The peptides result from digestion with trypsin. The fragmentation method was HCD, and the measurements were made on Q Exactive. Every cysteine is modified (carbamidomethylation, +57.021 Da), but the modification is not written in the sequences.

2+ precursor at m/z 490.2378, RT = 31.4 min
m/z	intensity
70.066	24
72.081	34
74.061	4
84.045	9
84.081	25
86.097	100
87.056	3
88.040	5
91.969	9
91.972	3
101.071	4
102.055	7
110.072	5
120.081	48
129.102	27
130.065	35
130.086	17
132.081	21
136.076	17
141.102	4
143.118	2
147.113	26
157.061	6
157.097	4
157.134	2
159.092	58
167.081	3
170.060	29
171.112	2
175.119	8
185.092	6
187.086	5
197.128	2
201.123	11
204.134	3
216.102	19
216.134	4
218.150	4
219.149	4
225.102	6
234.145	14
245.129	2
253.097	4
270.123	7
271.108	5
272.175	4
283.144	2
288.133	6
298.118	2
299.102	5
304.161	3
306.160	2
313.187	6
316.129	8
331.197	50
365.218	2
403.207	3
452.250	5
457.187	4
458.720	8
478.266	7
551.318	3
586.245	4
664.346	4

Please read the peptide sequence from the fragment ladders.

The uncharged mass of the precursor at m/z 490.2378 (2+) is 978.461 Da.

Reading the y ions from the C-terminus, with water plus a proton (19.018) as the start:
y1 147.113: +128.095 = K
y2 234.145: +87.032 = S
y3 331.197: +97.052 = P
y4 478.266: +147.069 = F
y5 664.346: +186.080 = W
Step from the final y ion to the whole peptide (MH+): 315.12 = a gap, perhaps E + W

The steps fix {315.12}WFPSK, where a mass stands for residues that they leave open.

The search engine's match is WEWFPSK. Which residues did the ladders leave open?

WE accounts for the 315.12 gap (calc. 315.122).
The whole peptide comes to 978.460 Da, against 978.461 measured.

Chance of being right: 99%
Fragment annotation: 147.11 is y1 | 234.15 is y2 | 331.20 is y3 | 478.27 is y4 | 664.35 is y5 | 316.13 is b2 | 129.10 is y1-H2O | 130.09 is y1-NH3 | 216.13 is y2-H2O | 313.19 is y3-H2O | 298.12 is b2-H2O | 288.13 is a2 | 70.07 is imm(P) | 84.05 is imm(E-H2O) | 84.08 is imm(K-NH3) | 102.06 is imm(E) | 120.08 is imm(F) | 159.09 is imm(W)